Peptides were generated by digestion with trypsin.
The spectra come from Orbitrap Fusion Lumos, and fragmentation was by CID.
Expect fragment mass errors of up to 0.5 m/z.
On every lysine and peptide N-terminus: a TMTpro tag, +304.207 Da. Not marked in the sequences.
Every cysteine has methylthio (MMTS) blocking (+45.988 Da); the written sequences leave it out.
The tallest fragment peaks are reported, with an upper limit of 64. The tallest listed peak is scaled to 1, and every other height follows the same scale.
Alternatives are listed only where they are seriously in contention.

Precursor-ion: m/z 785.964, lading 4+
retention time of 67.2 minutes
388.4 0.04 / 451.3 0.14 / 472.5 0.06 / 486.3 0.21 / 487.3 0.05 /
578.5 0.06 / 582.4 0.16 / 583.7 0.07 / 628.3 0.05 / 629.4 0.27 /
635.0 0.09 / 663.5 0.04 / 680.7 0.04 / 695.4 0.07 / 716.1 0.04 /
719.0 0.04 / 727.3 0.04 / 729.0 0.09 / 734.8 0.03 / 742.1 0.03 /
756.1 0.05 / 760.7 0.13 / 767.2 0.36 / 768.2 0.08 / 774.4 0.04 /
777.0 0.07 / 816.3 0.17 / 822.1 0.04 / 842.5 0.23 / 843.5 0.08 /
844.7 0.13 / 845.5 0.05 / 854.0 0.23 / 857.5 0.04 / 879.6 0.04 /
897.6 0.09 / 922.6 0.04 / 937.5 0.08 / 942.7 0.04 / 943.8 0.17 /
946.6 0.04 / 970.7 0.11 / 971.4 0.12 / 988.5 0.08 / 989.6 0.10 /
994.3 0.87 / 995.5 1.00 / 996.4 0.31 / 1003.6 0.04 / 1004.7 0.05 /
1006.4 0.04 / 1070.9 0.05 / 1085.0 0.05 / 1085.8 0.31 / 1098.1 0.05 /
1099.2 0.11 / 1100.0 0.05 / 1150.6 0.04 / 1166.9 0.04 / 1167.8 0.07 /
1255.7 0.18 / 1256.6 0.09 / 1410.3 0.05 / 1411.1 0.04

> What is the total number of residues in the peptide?
It contains 18 residues.

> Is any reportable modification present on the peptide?
No, none.

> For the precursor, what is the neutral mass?
3139.827 Da [(m/z − 1.00728) × 4].

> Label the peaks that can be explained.
y1 +K 451.3, y2 +M 582.4, y3 +L 695.4, y4 +F 842.5, y9 1255.7, y9^2+ 628.3, y10^2+ +K 844.7, y12^2+ +GQ 937.5, y15^2+ +PSL 1085.8, b3^2+ +AKY 486.3, b5^2+ +PS 578.5, b6^2+ +L 635.0, b7^2+ +G 663.5, b9^2+ +QK 943.8, b9^3+ 629.4, b13^3+ 729.0, b14^3+ +D 767.2, b15^3+ +F 816.3, b16^3+ +L 854.0, b17^3+ +M 897.6, y4 M+1 843.5, y9 M+1 1256.6

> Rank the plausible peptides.
AKYPSLGQKPGGSDFLMK
Chance of being right: 0.99
Other candidates: n/a

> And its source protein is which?
Alpha-endosulfine (ENSA, O43768), residues 39 to 56.